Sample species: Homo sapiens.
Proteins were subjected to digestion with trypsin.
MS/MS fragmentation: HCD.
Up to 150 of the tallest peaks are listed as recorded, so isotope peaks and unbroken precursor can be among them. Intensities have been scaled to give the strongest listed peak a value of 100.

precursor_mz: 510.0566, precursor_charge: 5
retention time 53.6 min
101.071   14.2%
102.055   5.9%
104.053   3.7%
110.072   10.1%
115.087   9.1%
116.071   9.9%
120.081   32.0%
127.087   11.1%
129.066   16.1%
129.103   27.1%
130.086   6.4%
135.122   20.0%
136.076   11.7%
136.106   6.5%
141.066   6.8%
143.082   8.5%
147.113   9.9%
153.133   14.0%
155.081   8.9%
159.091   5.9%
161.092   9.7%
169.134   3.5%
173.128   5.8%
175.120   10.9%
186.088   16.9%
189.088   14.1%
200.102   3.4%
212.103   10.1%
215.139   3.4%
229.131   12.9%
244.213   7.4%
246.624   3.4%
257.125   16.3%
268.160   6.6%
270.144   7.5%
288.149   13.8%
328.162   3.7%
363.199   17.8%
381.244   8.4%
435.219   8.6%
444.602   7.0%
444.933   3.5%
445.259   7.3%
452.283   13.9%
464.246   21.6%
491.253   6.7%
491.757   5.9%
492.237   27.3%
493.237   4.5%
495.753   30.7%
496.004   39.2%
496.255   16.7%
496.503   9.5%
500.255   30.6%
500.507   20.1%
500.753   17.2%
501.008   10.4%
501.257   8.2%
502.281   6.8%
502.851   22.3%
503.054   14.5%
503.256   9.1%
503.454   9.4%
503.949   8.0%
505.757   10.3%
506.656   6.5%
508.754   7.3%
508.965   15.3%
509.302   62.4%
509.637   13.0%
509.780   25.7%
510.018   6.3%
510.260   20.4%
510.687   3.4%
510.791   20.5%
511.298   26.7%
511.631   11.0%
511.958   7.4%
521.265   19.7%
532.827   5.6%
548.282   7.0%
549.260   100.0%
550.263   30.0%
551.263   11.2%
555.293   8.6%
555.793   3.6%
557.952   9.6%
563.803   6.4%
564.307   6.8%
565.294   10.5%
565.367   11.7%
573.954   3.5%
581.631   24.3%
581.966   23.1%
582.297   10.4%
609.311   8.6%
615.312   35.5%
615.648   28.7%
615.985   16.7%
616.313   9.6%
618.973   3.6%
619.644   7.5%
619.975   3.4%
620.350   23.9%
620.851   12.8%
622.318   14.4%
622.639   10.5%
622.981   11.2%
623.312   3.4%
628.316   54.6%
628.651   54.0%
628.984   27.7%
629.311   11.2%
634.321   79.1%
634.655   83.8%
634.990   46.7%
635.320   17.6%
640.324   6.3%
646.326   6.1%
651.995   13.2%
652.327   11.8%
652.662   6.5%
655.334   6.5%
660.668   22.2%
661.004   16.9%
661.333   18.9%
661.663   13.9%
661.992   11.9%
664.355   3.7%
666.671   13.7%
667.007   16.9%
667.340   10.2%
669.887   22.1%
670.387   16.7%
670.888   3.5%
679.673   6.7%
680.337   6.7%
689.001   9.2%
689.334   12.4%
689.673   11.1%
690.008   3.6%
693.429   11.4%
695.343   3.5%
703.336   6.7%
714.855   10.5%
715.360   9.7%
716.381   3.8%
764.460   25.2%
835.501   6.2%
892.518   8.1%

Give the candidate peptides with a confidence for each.
RMFGGPGTASRPSSSRSYVTTSTR
Chance of being right: 99%

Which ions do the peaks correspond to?
immonium M: 104.053
immonium F: 120.081
immonium Y: 136.076
y1: 175.120
int GGP: 212.103
b4^2+: 246.624
b2: 288.149
y3: 363.199
b3: 435.219
y4: 464.246
b4: 492.237
b4 13C: 493.237
p-17^5+: 506.656
a5: 521.265
b5: 549.260
b5 13C: 550.263
b5 13C2: 551.263
y15^3+: 557.952
y5: 565.294
b17^3+: 573.954
y16^3+: 581.631
y16^3+ 13C: 581.966
y16^3+ 13C2: 582.297
y17^3+: 615.312
y17^3+ 13C: 615.648
y17^3+ 13C2: 615.985
b18^3+: 628.316
b18^3+ 13C: 628.651
b18^3+ 13C2: 628.984
y18^3+: 634.321
y18^3+ 13C: 634.655
y18^3+ 13C2: 634.990
y18^3+ 13C3: 635.320
b6: 646.326
y6: 664.355
y19^3+: 666.671
y19^3+ 13C: 667.007
y19^3+ 13C2: 667.340
b14^2+: 695.343
b7: 703.336
y13^2+: 714.855
y13^2+ 13C: 715.360

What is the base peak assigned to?
Identity of m/z 549.260: b5 - the first 5 residues (RMFGG), charge 1+.